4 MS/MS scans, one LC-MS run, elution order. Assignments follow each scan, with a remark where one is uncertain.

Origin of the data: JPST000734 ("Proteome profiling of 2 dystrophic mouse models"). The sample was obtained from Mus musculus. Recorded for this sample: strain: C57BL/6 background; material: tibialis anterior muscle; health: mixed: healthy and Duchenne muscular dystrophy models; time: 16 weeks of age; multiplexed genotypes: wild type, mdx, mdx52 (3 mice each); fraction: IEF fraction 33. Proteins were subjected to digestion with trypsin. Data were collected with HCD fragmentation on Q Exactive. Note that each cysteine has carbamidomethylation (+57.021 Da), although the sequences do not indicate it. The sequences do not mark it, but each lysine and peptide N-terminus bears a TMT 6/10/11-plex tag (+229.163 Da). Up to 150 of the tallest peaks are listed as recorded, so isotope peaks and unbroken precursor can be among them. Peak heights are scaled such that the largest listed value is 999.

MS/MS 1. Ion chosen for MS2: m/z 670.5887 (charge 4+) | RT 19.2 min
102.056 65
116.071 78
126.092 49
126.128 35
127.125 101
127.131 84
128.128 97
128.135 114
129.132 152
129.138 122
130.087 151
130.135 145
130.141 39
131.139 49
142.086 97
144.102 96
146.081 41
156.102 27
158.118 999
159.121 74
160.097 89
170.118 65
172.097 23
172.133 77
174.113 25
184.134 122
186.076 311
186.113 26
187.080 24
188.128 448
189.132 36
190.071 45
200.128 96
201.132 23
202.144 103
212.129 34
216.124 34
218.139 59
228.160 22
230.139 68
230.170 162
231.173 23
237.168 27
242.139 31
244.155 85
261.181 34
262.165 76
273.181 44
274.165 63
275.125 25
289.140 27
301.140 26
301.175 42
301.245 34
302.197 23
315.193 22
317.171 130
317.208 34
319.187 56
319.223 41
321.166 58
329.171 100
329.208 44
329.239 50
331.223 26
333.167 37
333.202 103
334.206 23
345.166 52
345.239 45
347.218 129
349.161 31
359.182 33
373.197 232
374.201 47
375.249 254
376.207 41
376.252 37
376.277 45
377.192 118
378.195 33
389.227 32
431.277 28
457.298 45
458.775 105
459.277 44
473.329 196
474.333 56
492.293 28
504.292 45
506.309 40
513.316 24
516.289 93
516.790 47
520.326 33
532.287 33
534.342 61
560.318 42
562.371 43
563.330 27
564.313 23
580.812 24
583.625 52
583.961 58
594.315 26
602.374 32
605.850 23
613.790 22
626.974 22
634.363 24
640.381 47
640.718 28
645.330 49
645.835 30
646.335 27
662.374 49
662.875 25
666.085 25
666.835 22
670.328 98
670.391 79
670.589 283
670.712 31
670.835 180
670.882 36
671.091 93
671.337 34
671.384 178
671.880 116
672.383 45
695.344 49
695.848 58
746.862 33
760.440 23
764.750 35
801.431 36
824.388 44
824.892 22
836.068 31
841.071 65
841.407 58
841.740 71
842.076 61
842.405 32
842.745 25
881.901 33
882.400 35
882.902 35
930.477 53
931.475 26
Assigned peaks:
- y(2), 473.329
- cleaved tag, 230.170
- tag reporter, 129.132
- tag reporter, 130.135
- tag reporter, 129.138
- tag reporter, 128.135
- y(6)++, 458.775
- tag reporter, 127.125
- tag reporter, 128.128
- y(7)++, 516.289
- tag reporter, 127.131
- immonium E, 102.056
- y(13)+++ iso1, 583.961
- b(10)++ iso1, 695.848
- y(2) iso1, 474.333
- b(6), 930.477
- y(13)+++, 583.625
- b(1), 329.239
- tag reporter, 131.139
- b(10)++, 695.344
- y(9)++, 645.330
- y(7)++ iso1, 516.790
- y(1), 376.277
- b(2), 457.298
- y(6)++ iso1, 459.277
- b(12)++, 824.388
- tag reporter, 130.141
- b(5), 801.431
- b(13)++ iso1, 882.400
- tag reporter, 126.128
- b(13)++ iso2, 882.902
- a(1), 301.245
- b(13)++, 881.901
- y(3), 602.374
- y(9)++ iso1, 645.835
- y(9)++ iso2, 646.335
- y(2)++, 237.168
- b(6) iso1, 931.475
- b(8)++, 594.315
- prec-NH3++++, 666.085
- y(8)++, 580.812
- y(5), 760.440
- cleaved tag iso1, 231.173
- b(12)++ iso1, 824.892
Sequence: VQSQEETRSDEEDRASEPK picked at isotope +1 (90%)

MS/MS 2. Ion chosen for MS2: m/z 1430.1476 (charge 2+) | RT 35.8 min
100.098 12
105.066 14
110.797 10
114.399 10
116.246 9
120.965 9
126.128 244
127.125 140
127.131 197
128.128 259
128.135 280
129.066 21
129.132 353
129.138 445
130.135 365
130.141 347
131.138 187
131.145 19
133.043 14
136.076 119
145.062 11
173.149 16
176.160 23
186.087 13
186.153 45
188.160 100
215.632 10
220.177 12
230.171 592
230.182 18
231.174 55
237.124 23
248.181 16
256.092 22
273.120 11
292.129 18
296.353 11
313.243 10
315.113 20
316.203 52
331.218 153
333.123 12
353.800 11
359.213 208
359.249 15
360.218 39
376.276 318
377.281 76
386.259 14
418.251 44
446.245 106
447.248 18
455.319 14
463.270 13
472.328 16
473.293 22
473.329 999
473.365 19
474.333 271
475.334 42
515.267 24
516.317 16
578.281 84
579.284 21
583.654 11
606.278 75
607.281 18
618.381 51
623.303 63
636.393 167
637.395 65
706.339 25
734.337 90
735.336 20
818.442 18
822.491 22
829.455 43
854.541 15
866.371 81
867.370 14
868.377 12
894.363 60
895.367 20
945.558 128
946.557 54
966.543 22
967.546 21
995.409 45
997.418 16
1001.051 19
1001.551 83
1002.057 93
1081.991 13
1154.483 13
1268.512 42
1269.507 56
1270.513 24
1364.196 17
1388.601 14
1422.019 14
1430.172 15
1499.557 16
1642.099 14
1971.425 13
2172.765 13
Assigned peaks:
- y(2), 473.329
- cleaved tag, 230.171
- tag reporter, 129.138
- tag reporter, 130.135
- tag reporter, 129.132
- tag reporter, 130.141
- y(1), 376.276
- tag reporter, 128.135
- y(2) iso1, 474.333
- tag reporter, 128.128
- tag reporter, 126.128
- b(1), 359.213
- tag reporter, 127.131
- tag reporter, 131.138
- y(3), 636.393
- a(1), 331.218
- tag reporter, 127.125
- immonium Y, 136.076
- b(2), 446.245
- b(4), 734.337
- a(3), 578.281
- a(5), 866.371
- y(1) iso1, 377.281
- b(3), 606.278
- y(3) iso1, 637.395
- b(5), 894.363
- b(9) iso1, 1269.507
- cleaved tag iso1, 231.174
- y(3)-H2O, 618.381
- b(6), 995.409
- a(2), 418.251
- y(2) iso2, 475.334
- b(9), 1268.512
- b(1) iso1, 360.218
- a(4), 706.339
- b(9) iso2, 1270.513
- y(5), 822.491
- y(7), 966.543
- a(3) iso1, 579.284
- y(7) iso1, 967.546
- b(4) iso1, 735.336
- CAT-H2O internal, 315.113
- b(5) iso1, 895.367
- tag reporter, 131.145
- YQ internal, 292.129
- b(3) iso1, 607.281
- b(2) iso1, 447.248
- b(11), 1499.557
- y(1)-NH3, 359.249
- a(5) iso1, 867.370
- y(2)-H2O, 455.319
- immonium C(cam), 133.043
- QG internal, 186.087
- CAT internal, 333.123
- a(5) iso2, 868.377
- GS internal, 145.062
- QGS internal, 273.120
Sequence: ESCQCTGTDCATYQGSSVYPK picked at isotope +2 (90%); alternatively ESCQCTGTDCATYQ[Deamidated]GSSVYPK picked at isotope +1 (5%)
Deamidation and a 13C precursor both add about 1 Da.

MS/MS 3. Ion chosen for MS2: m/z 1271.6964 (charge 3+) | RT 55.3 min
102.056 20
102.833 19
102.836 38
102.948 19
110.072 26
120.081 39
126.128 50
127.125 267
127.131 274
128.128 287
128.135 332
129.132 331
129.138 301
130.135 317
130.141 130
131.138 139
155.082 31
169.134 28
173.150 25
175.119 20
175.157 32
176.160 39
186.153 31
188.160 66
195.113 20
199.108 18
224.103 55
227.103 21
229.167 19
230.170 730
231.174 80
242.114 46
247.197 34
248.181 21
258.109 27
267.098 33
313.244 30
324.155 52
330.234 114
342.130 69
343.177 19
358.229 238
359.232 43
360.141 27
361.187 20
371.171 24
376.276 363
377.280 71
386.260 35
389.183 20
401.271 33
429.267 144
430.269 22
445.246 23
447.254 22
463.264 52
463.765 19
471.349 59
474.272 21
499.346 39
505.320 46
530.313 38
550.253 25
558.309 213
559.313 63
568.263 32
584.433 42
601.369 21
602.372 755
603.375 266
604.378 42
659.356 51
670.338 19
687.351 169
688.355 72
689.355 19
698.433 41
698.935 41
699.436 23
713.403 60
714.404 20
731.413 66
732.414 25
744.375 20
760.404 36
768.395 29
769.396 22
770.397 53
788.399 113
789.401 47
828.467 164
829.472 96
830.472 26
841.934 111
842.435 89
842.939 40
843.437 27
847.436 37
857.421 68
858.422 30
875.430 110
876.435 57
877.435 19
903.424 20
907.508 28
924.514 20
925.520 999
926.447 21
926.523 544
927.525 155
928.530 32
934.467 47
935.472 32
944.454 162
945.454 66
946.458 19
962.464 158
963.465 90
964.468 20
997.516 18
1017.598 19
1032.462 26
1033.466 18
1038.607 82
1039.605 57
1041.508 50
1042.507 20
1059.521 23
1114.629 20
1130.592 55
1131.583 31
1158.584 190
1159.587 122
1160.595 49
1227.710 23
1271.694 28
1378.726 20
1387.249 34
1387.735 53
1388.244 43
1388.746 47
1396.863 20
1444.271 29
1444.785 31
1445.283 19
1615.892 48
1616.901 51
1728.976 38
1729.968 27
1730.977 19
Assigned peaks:
- y(6), 925.520
- y(3), 602.372
- cleaved tag, 230.170
- y(6) iso1, 926.523
- y(1), 376.276
- tag reporter, 128.135
- tag reporter, 129.132
- tag reporter, 130.135
- tag reporter, 129.138
- tag reporter, 128.128
- tag reporter, 127.131
- tag reporter, 127.125
- y(3) iso1, 603.375
- b(1), 358.229
- b(3), 558.309
- b(9), 1158.584
- b(4), 687.351
- y(5), 828.467
- b(7)-H2O, 944.454
- b(7), 962.464
- y(6) iso2, 927.525
- b(2), 429.267
- tag reporter, 131.138
- tag reporter, 130.141
- b(9) iso1, 1159.587
- a(1), 330.234
- b(5), 788.399
- b(6), 875.430
- y(5) iso1, 829.472
- b(7) iso1, 963.465
- y(7), 1038.607
- cleaved tag iso1, 231.174
- b(4) iso1, 688.355
- y(1) iso1, 377.280
- EET-H2O internal, 342.130
- b(6)-H2O, 857.421
- b(7)-H2O iso1, 945.454
- y(4), 731.413
- b(3) iso1, 559.313
- y(4)-H2O, 713.403
- IK internal, 471.349
- b(6) iso1, 876.435
- y(7) iso1, 1039.605
- PGS-H2O internal, 224.103
- a(9), 1130.592
- PPE internal, 324.155
- y(6)++, 463.264
- a(4), 659.356
- tag reporter, 126.128
- b(8)-H2O, 1041.508
- b(9) iso2, 1160.595
- b(5) iso1, 789.401
- a(7), 934.467
- PGS internal, 242.114
- y(2), 505.320
- b(1) iso1, 359.232
- LIK internal, 584.433
- y(3) iso2, 604.378
- y(8)++ iso1, 698.935
- y(8)++, 698.433
- immonium F, 120.081
- a(3), 530.313
- a(6), 847.436
- a(5), 760.404
- b(22)++, 1387.249
- a(2), 401.271
- a(7) iso1, 935.472
- y(6) iso3, 928.530
- PG internal, 155.082
- b(6)-H2O iso1, 858.422
- y(6)-H2O, 907.508
- EQ internal, 258.109
- EET internal, 360.141
- y(5) iso2, 830.472
- PPEPE internal, 550.253
- y(4) iso1, 732.414
- y(8)++ iso2, 699.436
- b(8), 1059.521
- b(2) iso1, 430.269
- PE internal, 227.103
- immonium E, 102.056
- PP internal, 195.113
- PGSF internal, 389.183
- b(7) iso2, 964.468
- b(22)-NH3++, 1378.726
- b(8)-H2O iso1, 1042.507
- y(4)-H2O iso1, 714.404
- y(6)++ iso1, 463.765
- b(4) iso2, 689.355
- b(7)-H2O iso2, 946.458
- b(6) iso2, 877.435
- PE-CO internal, 199.108
Sequence: QAEETSSPVPGSFLSGEQELIKLPPEPEK picked at isotope +2 (98%)

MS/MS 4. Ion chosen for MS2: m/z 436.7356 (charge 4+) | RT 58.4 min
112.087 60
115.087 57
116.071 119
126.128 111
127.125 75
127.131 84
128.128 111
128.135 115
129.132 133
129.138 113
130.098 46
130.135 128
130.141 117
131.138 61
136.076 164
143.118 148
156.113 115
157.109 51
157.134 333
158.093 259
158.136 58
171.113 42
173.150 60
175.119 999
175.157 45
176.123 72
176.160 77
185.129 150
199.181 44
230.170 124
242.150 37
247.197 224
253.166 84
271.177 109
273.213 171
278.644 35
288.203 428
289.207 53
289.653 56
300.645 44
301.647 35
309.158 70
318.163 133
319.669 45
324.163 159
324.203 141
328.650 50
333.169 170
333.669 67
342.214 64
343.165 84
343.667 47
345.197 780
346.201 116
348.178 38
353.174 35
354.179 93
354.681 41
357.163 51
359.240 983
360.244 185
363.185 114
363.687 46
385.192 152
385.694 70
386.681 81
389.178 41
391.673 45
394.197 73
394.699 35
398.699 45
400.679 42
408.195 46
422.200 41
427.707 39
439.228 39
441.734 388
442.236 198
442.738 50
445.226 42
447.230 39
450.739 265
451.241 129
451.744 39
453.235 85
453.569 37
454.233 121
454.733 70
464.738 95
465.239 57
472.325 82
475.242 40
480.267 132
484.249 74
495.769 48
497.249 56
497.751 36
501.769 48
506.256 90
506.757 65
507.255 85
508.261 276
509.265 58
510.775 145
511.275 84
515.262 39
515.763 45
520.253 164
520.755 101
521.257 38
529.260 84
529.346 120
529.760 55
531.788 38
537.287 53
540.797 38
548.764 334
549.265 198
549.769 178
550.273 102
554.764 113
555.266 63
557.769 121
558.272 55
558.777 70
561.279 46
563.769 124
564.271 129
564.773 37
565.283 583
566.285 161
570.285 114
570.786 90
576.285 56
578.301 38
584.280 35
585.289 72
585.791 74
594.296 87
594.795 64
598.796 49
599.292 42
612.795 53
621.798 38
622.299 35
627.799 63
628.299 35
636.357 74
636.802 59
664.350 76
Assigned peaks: none made
Sequence: none found